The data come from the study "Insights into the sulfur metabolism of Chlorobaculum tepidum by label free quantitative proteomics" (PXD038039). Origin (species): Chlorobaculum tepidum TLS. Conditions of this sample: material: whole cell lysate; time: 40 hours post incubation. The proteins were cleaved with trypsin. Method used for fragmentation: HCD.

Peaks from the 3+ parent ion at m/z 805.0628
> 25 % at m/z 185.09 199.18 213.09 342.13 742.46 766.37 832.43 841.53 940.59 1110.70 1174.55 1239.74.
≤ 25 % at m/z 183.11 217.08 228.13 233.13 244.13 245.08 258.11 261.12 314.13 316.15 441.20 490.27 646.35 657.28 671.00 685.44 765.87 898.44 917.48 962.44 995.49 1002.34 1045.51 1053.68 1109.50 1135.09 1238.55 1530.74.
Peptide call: IIPDEVTDPYFQYWKENQK
Posterior probability: 60%
Next best: something unlisted (40%)
Peak assignments:
  199.18 a2
  832.43 y6
  766.37 y11 2+ isotope
  1530.74 y11
  646.35 y5
  765.87 y11 2+
  995.49 y7